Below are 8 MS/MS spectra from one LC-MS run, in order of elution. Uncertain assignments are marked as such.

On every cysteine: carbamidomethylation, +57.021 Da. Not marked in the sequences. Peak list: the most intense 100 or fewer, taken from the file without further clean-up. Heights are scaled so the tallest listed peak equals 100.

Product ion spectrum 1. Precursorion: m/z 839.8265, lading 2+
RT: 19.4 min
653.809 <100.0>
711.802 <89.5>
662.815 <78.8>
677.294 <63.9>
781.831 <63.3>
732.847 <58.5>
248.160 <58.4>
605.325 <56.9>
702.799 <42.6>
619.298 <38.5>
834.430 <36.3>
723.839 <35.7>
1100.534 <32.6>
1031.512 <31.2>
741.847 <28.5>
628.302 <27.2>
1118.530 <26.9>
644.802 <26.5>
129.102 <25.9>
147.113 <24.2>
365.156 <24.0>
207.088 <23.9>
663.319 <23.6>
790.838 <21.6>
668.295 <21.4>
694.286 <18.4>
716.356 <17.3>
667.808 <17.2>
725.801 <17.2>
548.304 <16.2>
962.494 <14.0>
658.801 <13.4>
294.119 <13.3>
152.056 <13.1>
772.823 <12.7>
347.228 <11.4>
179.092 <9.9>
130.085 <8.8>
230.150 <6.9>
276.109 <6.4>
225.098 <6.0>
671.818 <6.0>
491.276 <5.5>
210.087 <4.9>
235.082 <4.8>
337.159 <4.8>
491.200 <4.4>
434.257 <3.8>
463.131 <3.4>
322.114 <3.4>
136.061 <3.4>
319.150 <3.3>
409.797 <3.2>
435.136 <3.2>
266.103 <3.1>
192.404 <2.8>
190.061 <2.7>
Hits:
1. ASS(ph)HSS(ph)QTQGGGSVTK | uncertain, 45%
2. ASS(ph)HS(ph)SQTQGGGSVTK | outside chance, 25%
3. AS(ph)SHSS(ph)QTQGGGSVTK | outside chance, 15%
4. AS(ph)SHS(ph)SQTQGGGSVTK | outside chance, 10%
Peak labels, taking the likeliest candidate: 147.113 (y1); 248.160 (y2); 347.228 (y3); 434.257 (y4); 491.276 (y5); 548.304 (y6); 605.325 (y7); 834.430 (y9); 962.494 (y10); 677.294 (y13²⁺); 463.131 (b4); 129.102 (y1-H2O); 130.085 (y1-NH3); 230.150 (y2-H2O); 716.356 (y8-NH3); 1031.512 (y11-H3PO4); 1118.530 (y12-H3PO4); 628.302 (y13-H3PO4²⁺); 668.295 (y13-H2O²⁺); 711.802 (y14-H3PO4²⁺); 365.156 (b4-H3PO4); 435.136 (a4); 790.838 (precursor-H3PO4²⁺); 207.088 (int. HS-H2O); 225.098 (int. HS)

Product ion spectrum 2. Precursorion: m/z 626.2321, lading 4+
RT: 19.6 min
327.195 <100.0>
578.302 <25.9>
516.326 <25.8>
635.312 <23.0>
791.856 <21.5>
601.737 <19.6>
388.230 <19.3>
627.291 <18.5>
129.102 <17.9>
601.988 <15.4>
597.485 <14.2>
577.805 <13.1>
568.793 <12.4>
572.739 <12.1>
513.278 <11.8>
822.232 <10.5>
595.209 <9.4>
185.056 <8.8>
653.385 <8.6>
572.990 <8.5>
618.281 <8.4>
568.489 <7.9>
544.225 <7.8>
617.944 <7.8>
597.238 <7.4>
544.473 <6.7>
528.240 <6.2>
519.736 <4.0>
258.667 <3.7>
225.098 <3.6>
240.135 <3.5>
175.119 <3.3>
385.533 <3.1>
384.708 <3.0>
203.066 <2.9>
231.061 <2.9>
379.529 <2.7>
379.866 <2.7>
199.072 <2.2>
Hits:
1. DDSHS(ph)AEDS(ph)EDEKEDHKNVR | uncertain, 50%
2. DDS(ph)HSAEDS(ph)EDEKEDHKNVR | uncertain, 45%
Peak labels, taking the likeliest candidate: 175.119 (y1); 388.230 (y3); 516.326 (y4); 258.667 (y4²⁺); 653.385 (y5); 327.195 (y5²⁺); 384.708 (y6²⁺); 513.278 (y8²⁺); 577.805 (y9²⁺); 385.533 (y9³⁺); 635.312 (y10²⁺); 231.061 (b2); 822.232 (b7); 568.793 (y9-H2O²⁺); 791.856 (y13-H3PO4²⁺); 595.209 (b6-H3PO4); 203.066 (a2); 601.737 (precursor-H3PO4⁴⁺); 225.098 (int. SH); 601.988 (precursor-H3PO4⁴⁺ isotope)

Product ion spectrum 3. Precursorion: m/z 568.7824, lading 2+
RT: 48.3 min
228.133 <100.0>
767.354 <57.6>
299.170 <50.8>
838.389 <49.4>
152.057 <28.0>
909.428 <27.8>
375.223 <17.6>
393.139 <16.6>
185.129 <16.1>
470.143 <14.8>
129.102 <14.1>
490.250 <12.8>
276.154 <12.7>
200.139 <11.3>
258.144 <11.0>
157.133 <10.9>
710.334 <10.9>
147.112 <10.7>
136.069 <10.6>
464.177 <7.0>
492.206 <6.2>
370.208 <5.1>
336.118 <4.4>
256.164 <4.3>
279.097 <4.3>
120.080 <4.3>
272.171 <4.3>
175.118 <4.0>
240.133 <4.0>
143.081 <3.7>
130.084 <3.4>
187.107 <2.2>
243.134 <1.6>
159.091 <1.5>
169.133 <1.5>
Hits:
1. VQAM(ox)QISSEK | outside chance, 30%
Peak labels: 147.112 (y1); 276.154 (y2); 838.389 (y7); 909.428 (y8); 228.133 (b2); 299.170 (b3); 129.102 (y1-H2O); 130.084 (y1-NH3); 258.144 (y2-H2O); 200.139 (a2)

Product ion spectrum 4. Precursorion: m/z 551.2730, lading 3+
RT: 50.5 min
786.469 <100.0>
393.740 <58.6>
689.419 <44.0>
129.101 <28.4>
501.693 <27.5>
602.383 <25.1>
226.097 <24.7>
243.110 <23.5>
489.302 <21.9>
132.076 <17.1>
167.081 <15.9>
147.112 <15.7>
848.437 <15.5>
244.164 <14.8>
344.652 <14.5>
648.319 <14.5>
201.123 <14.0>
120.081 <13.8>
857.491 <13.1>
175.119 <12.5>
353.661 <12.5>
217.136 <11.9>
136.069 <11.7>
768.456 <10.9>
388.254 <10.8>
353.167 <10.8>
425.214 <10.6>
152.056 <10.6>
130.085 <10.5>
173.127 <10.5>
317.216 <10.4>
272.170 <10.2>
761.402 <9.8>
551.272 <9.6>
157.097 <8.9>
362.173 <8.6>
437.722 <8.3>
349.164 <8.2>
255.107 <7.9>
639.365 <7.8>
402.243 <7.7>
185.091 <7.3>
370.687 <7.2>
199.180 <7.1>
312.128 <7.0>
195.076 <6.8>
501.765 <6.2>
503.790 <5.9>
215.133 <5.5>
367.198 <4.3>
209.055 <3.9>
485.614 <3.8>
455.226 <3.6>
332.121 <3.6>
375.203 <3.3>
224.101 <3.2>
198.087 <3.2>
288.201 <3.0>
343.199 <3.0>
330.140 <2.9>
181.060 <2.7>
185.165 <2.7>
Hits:
1. NQSLGQS(ph)APSLTAGLK | favoured, 80%
2. NQS(ph)LGQSAPSLTAGLK | outside chance, 20%
Peak labels, taking the likeliest candidate: 147.112 (y1); 317.216 (y3); 388.254 (y4); 489.302 (y5); 602.383 (y6); 689.419 (y7); 786.469 (y8); 393.740 (y8²⁺); 243.110 (b2); 330.140 (b3); 129.101 (y1-H2O); 130.085 (y1-NH3); 768.456 (y8-H2O); 312.128 (b3-H2O); 425.214 (b4-H2O); 551.272 (precursor³⁺); 157.097 (int. PS-CO); 167.081 (int. PS-H2O); 173.127 (int. SL-CO); 185.091 (int. PS); 201.123 (int. SL); 343.199 (int. LTAG)

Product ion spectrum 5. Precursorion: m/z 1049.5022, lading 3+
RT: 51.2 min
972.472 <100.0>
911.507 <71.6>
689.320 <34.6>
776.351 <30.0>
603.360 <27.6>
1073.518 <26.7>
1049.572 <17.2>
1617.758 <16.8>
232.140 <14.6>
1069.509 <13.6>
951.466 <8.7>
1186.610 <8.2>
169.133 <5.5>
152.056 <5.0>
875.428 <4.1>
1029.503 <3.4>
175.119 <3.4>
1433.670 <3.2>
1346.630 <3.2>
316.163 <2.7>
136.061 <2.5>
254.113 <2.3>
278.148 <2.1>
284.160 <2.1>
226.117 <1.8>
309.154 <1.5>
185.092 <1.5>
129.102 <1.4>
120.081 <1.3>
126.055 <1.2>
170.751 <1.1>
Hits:
1. FSVIRPQT(ph)PPPQTPSSCLTPVSPGTSDGR | favoured, 75%
2. FS(ph)VIRPQTPPPQTPSSCLTPVSPGTSDGR | outside chance, 10%
Peak labels, taking the likeliest candidate: 175.119 (y1); 232.140 (y2); 689.320 (y7); 776.351 (y8); 875.428 (y9); 972.472 (y10); 1073.518 (y11); 1186.610 (y12); 1346.630 (y13); 1433.670 (y14); 1617.758 (y16); 1069.509 (y21²⁺); 603.360 (b5); 316.163 (b3-H2O); 911.507 (b8-H3PO4); 185.092 (int. PS); 226.117 (int. PQ); 284.160 (int. PVS); 120.081 (imm. F)

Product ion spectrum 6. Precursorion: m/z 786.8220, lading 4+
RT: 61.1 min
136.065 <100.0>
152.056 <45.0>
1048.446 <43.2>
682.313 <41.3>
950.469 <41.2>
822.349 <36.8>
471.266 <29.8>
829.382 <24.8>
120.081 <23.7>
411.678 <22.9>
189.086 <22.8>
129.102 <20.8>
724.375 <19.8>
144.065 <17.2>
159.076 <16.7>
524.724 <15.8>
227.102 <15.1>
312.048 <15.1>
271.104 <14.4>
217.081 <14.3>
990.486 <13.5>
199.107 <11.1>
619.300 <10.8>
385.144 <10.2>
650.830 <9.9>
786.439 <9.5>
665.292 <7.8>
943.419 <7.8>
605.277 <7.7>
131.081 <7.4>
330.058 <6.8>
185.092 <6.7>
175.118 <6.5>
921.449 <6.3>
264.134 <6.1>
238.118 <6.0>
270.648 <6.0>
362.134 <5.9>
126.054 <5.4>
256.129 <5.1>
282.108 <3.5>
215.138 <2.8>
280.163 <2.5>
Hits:
1. DTYSDRSGS(ph)SS(ph)PDSEITELKFPSINHD | outside chance, 15%
2. DTYSDRS(ph)GSSS(ph)PDSEITELKFPSINHD | outside chance, 15%
3. DTYSDRSGSS(ph)S(ph)PDSEITELKFPSINHD | outside chance, 15%
4. DTYS(ph)DRSGSSS(ph)PDSEITELKFPSINHD | outside chance, 15%
Peak labels, taking the likeliest candidate: 271.104 (y2); 385.144 (y3); 682.313 (y6); 829.382 (y7); 650.830 (y11²⁺); 921.449 (y16²⁺); 1048.446 (y18²⁺); 217.081 (b2); 665.292 (y6-NH3); 362.134 (b3-H2O); 189.086 (a2); 120.081 (imm. F)

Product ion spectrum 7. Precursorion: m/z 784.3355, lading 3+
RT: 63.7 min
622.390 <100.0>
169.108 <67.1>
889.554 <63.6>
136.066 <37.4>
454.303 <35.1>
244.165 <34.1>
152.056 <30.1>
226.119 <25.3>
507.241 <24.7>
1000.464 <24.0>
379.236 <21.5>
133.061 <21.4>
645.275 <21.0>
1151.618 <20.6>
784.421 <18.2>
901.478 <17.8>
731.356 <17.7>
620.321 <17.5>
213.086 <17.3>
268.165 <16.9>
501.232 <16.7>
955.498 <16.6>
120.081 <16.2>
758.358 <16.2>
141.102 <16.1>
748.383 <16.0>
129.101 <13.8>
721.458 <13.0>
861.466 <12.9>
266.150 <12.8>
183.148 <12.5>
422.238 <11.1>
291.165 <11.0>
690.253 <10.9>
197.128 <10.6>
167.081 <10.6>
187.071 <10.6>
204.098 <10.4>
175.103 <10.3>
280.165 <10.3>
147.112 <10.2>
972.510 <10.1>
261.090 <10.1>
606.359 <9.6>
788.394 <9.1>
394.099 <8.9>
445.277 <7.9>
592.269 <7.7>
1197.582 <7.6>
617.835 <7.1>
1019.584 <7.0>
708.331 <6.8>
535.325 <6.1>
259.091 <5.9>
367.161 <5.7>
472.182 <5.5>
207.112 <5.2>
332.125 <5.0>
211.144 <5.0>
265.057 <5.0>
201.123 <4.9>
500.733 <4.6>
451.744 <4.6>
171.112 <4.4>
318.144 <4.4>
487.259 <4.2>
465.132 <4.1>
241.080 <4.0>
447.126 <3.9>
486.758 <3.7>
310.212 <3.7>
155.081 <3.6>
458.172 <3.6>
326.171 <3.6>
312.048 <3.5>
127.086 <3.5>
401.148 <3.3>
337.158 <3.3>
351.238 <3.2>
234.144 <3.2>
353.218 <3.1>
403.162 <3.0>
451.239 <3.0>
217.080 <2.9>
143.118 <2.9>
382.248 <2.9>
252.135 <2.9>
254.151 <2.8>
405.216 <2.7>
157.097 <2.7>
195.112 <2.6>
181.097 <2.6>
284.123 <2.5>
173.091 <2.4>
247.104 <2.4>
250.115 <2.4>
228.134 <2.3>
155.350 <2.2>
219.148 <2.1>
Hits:
1. MSSFDAS(ph)LPDMNNLQISEGSK | favoured, 70%
2. MS(ph)SFDASLPDMNNLQISEGSK | outside chance, 10%
3. MSS(ph)FDASLPDMNNLQISEGSK | outside chance, 10%
Peak labels, taking the likeliest candidate: 147.112 (y1); 234.144 (y2); 291.165 (y3); 507.241 (y5); 620.321 (y6); 748.383 (y7); 861.466 (y8); 129.101 (y1-H2O); 731.356 (y7-NH3); 708.331 (y13-NH3²⁺); 120.081 (imm. F)

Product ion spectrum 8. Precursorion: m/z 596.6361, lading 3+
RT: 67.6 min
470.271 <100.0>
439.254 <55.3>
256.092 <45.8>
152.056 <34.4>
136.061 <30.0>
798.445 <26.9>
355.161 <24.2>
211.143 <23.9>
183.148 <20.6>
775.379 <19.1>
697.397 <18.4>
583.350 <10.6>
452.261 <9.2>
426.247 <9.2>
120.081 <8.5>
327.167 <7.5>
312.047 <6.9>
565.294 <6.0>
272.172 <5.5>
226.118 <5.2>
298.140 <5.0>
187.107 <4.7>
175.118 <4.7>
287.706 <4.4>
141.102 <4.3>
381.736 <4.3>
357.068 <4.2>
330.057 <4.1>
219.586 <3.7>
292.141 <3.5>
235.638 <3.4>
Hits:
1. DAS(ph)VPLIDVTNLPTPR | secure, 99%
Peak labels: 175.118 (y1); 272.172 (y2); 470.271 (y4); 235.638 (y4²⁺); 583.350 (y5); 697.397 (y6); 798.445 (y7); 452.261 (y4-H2O); 256.092 (b3-H3PO4); 355.161 (b4-H3PO4); 565.294 (b6-H3PO4); 183.148 (int. PL-CO); 211.143 (int. PL); 439.254 (int. PLID)

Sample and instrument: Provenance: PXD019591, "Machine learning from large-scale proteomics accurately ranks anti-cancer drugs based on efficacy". Organism of origin: Homo sapiens. Proteomic and phosphoproteomic profiling of a panel of AML, esophageal and hepatocellular carcinoma cell lines, each grown in three independent cultures, to train a machine learning model that ranks anti-cancer drugs by efficacy. Runs are basal profiles without drug treatment. Sample conditions: material: cancer cell line. The proteins underwent trypsin digestion. Spectrometer: Q Exactive Plus.